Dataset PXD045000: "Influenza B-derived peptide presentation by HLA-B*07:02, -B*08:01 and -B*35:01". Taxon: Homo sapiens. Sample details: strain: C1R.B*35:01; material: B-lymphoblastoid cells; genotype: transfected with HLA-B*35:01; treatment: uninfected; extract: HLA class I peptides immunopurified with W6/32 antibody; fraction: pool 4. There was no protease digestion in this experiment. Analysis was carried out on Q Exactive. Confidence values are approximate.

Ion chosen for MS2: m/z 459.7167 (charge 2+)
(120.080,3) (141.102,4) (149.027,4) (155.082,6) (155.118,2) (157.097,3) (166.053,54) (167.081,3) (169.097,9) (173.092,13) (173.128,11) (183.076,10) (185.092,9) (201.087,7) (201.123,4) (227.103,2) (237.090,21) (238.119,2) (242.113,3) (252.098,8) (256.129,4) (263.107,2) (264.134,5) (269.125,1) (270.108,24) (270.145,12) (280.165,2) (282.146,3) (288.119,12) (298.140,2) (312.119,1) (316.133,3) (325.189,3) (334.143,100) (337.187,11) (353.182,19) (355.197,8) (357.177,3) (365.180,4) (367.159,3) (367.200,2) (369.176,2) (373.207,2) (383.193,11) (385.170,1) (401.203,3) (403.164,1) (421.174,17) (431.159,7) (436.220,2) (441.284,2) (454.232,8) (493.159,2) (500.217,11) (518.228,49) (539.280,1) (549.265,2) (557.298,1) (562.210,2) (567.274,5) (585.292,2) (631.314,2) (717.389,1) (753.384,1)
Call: EASLPSPAM[+15.9949] (0.99)
Mods: oxidation on M9
Elemental formula: C38H63N9O15S
Precursor error: +2.6 ppm
Intensity explained: 83%
Bond coverage: 7 of 8
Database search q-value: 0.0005
From protein: Putative monooxygenase p33MONOX (KIAA1191, Q96A73)
Measured neutral mass: 917.419 Da
Peak labels:
141.102 internal PA-28
157.097 internal PS-28
166.053 y1
167.081 internal PS-18
169.097 internal PA
173.092 a2
173.128 internal SL-28
183.076 b2-18
185.092 internal PS
201.087 b2
201.123 internal SL
237.090 y2
238.119 internal SPA-18
256.129 internal SPA
264.134 internal PSP-18
270.108 b3-18
270.145 y3-64
282.146 internal PSP
288.119 b3
316.133 y3-18
334.143 y3
353.182 internal PSPA
357.177 y4-64
373.207 a4
383.193 b4-18
401.203 b4
403.164 y4-18
421.174 y4
454.232 y5-64
500.217 y5-18
518.228 y5
567.274 b6-18
585.292 b6
631.314 y6
753.384 b8